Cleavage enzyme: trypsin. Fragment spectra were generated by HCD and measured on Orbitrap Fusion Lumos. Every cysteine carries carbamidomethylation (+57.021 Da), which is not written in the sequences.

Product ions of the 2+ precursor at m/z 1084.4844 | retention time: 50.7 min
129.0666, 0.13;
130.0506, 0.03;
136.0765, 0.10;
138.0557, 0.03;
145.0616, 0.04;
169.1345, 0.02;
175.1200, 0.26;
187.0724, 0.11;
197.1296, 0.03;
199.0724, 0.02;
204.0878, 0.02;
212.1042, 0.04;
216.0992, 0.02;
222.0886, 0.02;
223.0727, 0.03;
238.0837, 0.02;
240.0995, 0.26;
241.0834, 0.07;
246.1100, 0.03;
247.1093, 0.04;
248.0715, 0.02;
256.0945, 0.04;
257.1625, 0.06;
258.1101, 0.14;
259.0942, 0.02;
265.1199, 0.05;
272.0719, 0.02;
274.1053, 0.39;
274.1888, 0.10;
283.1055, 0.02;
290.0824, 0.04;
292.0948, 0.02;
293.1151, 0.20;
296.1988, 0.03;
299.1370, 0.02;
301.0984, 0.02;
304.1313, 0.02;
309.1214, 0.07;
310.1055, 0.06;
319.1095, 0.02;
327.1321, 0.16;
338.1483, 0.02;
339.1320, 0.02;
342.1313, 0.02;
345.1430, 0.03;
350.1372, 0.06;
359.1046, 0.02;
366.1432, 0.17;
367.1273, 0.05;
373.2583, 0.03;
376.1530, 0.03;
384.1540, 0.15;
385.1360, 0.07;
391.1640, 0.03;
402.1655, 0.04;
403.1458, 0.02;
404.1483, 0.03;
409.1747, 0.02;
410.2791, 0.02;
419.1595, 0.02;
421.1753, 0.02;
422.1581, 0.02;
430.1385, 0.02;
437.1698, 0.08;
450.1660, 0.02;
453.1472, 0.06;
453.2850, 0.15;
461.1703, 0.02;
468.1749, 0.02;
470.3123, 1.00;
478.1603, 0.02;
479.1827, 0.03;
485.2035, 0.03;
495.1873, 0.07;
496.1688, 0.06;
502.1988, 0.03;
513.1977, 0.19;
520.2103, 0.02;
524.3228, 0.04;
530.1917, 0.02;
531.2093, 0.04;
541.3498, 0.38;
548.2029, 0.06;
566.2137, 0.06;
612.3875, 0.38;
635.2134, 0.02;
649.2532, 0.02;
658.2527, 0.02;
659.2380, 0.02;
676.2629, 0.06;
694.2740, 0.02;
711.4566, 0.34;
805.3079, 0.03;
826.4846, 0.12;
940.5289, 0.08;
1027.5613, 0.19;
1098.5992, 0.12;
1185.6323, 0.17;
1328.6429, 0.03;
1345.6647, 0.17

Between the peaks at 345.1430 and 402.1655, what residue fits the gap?
A gap of 57.0225 fits glycine (G), residue mass 57.0215.

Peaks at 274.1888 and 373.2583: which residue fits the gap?
The two peaks differ by 99.0695; this matches valine (V), residue mass 99.0684.

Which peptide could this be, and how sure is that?
EQSGEYECSASNDVAAPVVR, 0.99

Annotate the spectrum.
136.08 → Y immonium
145.06 → int. SG
169.13 → int. PV-CO
175.12 → y1
187.07 → int. GE
197.13 → int. PV
216.10 → int. QS
240.10 → b2-H2O
241.08 → b2-NH3
246.11 → int. SAS
248.07 → int. CS
256.09 → int. SGE-H2O
257.16 → y2-NH3
258.11 → b2
265.12 → int. EY-CO
272.07 → int. EC-H2O
274.11 → int. SGE
274.19 → y2
290.08 → int. EC
293.12 → int. EY
296.20 → int. PVV
301.10 → int. CSA-H2O
319.11 → int. CSA
327.13 → b3-H2O
345.14 → b3
350.14 → int. GEY
373.26 → y3
384.15 → b4-H2O
385.14 → b4-NH3
402.17 → b4
404.15 → int. EYE-H2O
422.16 → int. EYE
437.17 → int. SGEY
453.15 → int. YEC
453.29 → y4-NH3
470.31 → y4
479.18 → int. GEYE
513.20 → b5-H2O
524.32 → y5-NH3
531.21 → b5
541.35 → y5
612.39 → y6
676.26 → b6-H2O
694.27 → b6
711.46 → y7
805.31 → b7-H2O
826.48 → y8
940.53 → y9
1027.56 → y10
1098.60 → y11
1185.63 → y12
1328.64 → y13-NH3
1345.66 → y13

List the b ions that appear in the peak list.
b2, b3, b4, b5 and b6.

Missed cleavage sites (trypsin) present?
No missed cleavages.

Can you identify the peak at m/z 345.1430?
The peak at m/z 345.1430 is b3: the first 3 residues (EQS), charge 1+.

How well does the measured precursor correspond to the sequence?
Error +2.5 ppm vs. calculated m/z 1084.4817.